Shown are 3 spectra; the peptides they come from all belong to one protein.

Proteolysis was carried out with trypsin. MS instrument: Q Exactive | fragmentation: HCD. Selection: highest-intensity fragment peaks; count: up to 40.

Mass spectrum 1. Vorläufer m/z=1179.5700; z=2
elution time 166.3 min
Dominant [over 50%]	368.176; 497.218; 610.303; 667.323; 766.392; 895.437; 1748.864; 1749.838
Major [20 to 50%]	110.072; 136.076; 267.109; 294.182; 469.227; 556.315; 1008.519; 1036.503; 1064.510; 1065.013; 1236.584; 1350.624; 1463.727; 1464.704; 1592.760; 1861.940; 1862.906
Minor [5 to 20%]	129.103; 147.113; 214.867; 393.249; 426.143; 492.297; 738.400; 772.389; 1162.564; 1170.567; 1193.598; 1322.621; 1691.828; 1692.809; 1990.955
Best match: VMHELGVELNAETYTDYVFK [0.99]
Explained peaks: 110.072 (Imm-H), 129.103 (y1-H2O), 136.076 (Imm-Y), 147.113 (y1), 267.109 (int. HE), 294.182 (y2), 368.176 (b3), 393.249 (y3), 469.227 (a4), 497.218 (b4), 556.315 (y4), 610.303 (b5), 667.323 (b6), 738.400 (a7), 766.392 (b7), 772.389 (y6), 895.437 (b8), 1008.519 (b9), 1036.503 (y8), 1064.510 (y18^2), 1065.013 (y18^2 isotope), 1170.567 (p-H2O^2), 1193.598 (b11), 1236.584 (y10), 1350.624 (y11), 1463.727 (y12), 1592.760 (y13), 1691.828 (y14), 1748.864 (y15), 1861.940 (y16), 1990.955 (y17)

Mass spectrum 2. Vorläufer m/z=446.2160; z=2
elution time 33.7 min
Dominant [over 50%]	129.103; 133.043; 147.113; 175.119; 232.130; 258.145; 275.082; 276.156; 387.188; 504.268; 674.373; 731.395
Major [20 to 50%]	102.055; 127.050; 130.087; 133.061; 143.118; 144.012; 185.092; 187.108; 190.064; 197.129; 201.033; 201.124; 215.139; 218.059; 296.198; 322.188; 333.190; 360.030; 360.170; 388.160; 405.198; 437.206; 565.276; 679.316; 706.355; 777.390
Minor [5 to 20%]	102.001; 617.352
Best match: C(cam)GGLVEEK [0.99]
Explained peaks: 102.055 (Imm-E), 129.103 (y1-H2O), 130.087 (y1-NH3), 133.043 (a1), 147.113 (y1), 190.064 (a2), 218.059 (b2), 258.145 (y2-H2O), 275.082 (b3), 276.156 (y2), 387.188 (y3-H2O), 405.198 (y3), 437.206 (p-H2O^2), 504.268 (y4), 617.352 (y5), 674.373 (y6), 731.395 (y7)

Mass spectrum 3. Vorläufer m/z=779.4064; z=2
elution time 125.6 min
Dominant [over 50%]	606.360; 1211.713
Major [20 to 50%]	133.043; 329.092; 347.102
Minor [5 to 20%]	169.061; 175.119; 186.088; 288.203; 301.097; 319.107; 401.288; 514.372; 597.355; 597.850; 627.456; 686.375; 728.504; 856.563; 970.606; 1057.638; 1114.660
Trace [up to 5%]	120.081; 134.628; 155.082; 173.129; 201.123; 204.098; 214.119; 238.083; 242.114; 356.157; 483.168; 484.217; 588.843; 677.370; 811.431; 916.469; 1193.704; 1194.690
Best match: EGC(cam)PGSNQTLLLLR [0.99]
Explained peaks: 133.043 (Imm-C(cam)), 155.082 (int. PG), 169.061 (b2-H2O), 175.119 (y1), 242.114 (int. PGS), 288.203 (y2), 319.107 (a3), 329.092 (b3-H2O), 347.102 (b3), 356.157 (int. PGSN), 401.288 (y3), 483.168 (b5-H2O), 484.217 (int. PGSNQ), 514.372 (y4), 597.355 (y11-H2O^2), 597.850 (y11-NH3^2), 606.360 (y11^2), 627.456 (y5), 677.370 (y12-H2O^2), 686.375 (y12^2), 728.504 (y6), 856.563 (y7), 970.606 (y8), 1057.638 (y9), 1114.660 (y10), 1193.704 (y11-H2O), 1194.690 (y11-NH3), 1211.713 (y11)

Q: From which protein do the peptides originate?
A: Leucine rich pentatricopeptide repeat containing (LRPPRC, A0A8V0ZKH6, Gallus gallus).

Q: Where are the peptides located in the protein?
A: EGCPGSNQTLLLLR (145-158), VMHELGVELNAETYTDYVFK (493-512), CGGLVEEK (1301-1308).

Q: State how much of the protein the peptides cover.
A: Out of 1418 residues, 42; that is 3%.